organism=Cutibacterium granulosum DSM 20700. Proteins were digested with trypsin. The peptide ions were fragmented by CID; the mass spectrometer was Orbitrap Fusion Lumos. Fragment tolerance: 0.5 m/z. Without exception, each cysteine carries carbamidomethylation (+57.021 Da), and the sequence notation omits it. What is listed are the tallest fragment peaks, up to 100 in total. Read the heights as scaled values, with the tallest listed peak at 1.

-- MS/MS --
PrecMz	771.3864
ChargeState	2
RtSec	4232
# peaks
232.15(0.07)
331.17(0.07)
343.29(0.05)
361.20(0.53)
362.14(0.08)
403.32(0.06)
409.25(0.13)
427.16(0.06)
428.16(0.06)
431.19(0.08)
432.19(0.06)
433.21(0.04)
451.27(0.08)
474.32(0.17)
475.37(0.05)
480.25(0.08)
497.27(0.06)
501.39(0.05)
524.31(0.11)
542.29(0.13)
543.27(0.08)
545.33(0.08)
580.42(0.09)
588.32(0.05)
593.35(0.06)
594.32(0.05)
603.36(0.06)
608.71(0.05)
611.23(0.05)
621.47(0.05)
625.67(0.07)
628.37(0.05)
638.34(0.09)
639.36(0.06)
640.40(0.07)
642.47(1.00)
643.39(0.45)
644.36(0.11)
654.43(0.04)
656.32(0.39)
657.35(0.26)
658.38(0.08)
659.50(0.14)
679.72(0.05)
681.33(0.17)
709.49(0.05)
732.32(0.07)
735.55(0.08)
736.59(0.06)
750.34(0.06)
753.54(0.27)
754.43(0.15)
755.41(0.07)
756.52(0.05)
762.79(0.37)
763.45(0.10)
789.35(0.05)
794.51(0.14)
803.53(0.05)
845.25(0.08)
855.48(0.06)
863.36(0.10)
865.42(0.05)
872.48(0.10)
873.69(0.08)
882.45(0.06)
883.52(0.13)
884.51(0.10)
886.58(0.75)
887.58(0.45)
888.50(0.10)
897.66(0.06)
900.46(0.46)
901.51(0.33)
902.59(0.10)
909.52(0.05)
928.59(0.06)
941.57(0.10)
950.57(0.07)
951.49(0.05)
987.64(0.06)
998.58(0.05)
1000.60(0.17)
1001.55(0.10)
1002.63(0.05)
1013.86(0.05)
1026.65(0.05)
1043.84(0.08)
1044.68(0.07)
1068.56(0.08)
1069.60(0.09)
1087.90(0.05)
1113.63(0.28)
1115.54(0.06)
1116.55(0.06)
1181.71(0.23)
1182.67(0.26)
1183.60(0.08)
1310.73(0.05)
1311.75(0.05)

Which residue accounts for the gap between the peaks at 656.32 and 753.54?
Observed difference: 97.22. Matching residue: proline (P). Residue mass: 97.05.

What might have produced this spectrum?
#1 [Gln->pyro-Glu]-QLTTDNPFPAIEGR, 99%

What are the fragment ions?
232.15 (y2) | 361.20 (y3) | 474.32 (y4) | 545.33 (y5) | 642.47 (y6) | 886.58 (y8) | 1000.60 (y9) | 1115.54 (y10) | 659.50 (y12(2+)) | 542.29 (b5) | 656.32 (b6) | 753.54 (b7) | 900.46 (b8) | 1068.56 (b10) | 1181.71 (b11) | 1310.73 (b12) | 343.29 (y3-H2O) | 409.25 (b4-H2O) | 524.31 (b5-H2O) | 638.34 (b6-H2O) | 882.45 (b8-H2O) | 883.52 (b8-NH3) | 628.37 (a6) | 872.48 (a8) | 762.79 (p-H2O(2+)) | 362.14 (y3 iso1) | 475.37 (y4 iso1) | 643.39 (y6 iso1) | 754.43 (b7 iso1) | 887.58 (y8 iso1) | 901.51 (b8 iso1) | 1001.55 (y9 iso1) | 1311.75 (b12 iso1)

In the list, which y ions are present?
y2, y3, y4, y5, y6, y8, y9, y10 and y12.

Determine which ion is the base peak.
For m/z 642.47, the assignment is y6: the last 6 residues (PAIEGR), charge 1+.

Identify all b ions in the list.
b5, b6, b7, b8, b10, b11 and b12.

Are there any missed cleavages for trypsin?
Zero missed sites.